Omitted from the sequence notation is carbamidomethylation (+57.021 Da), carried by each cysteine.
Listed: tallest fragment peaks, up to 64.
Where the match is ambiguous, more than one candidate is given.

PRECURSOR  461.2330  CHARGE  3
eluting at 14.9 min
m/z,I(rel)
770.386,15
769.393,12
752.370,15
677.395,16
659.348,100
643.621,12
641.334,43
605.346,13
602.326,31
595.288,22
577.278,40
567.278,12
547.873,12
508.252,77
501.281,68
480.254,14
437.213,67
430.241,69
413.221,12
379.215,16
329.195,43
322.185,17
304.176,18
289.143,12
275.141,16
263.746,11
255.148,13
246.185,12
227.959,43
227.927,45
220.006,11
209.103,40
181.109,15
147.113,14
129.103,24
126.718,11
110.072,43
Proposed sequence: HALDASQGTATGPR - 99%
Calculated mass: 1380.6746 Da; Bonds covered: 10 of 13; Order not shown by the fragments: H1-A2, G12-R14
Ions assigned: H immonium = 110.07, a2 = 181.11, b2 = 209.10, y2-NH3 = 255.15, b6-H2O²⁺ = 289.14, b3-H2O = 304.18, b3 = 322.19, y3 = 329.20, y4-NH3 = 413.22, y4 = 430.24, b4 = 437.21, a5 = 480.25, y5 = 501.28, b5 = 508.25, b6-H2O = 577.28, b6 = 595.29, y6 = 602.33, y7-H2O = 641.33, y7 = 659.35, y8-H2O = 769.39, y8-NH3 = 770.39

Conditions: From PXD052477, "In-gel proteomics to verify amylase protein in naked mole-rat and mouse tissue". Organisms in this study: Mus musculus and Heterocephalus glaber. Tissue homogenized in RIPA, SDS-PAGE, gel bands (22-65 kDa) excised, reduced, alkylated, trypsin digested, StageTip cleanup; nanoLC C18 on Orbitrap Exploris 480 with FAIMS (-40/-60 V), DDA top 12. Conditions of this sample: extract: in-gel tryptic digest. enzyme=trypsin. Note that the data were acquired on Orbitrap Exploris 480 with HCD fragmentation.